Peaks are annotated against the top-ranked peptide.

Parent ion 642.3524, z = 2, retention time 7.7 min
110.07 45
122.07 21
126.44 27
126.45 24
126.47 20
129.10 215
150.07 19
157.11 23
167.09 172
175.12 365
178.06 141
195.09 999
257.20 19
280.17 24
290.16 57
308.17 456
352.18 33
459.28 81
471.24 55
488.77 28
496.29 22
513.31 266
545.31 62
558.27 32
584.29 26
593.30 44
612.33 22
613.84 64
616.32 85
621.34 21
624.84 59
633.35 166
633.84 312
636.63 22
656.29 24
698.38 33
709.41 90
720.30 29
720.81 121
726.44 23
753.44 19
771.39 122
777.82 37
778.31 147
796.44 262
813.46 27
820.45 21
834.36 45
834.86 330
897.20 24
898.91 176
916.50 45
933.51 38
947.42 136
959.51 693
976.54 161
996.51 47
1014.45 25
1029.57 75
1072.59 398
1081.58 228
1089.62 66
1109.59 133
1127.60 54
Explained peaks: b_2 195.09, y_8-NH3 959.51, b_3 308.17, y_9-NH3 1072.59, y_1 175.12, p-NH3^2 633.84, y_4 513.31, y_7-NH3 796.44, a_10 1081.58, a_2 167.09, p-H2O^2 633.35, y_8 976.54, b_10 1109.59, b_7 771.39, y_6-NH3 709.41, y_9 1089.62, y_10^2 613.84, y_9^2 545.31, b_3-H2O 290.16, b_4 471.24, b_9 996.51, imm H 110.07, b_5 558.27, y_8^2 488.77, y_7 813.46, a_3 280.17, y_1-H2O 157.11, y_6 726.44, y_4-NH3 496.29
Ranking:
#1 GHIYSGRPQIR - 99%
PTMs: none; Calculated monoisotopic mass: 1282.6895 Da; Backbone bonds with an ion: 8 of 10; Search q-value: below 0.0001; Stretches of unproven order: G6-R7, P8-Q9

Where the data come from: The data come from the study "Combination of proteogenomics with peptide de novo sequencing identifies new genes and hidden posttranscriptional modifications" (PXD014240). Origin (species): Sordaria macrospora. The proteins had been digested by trypsin.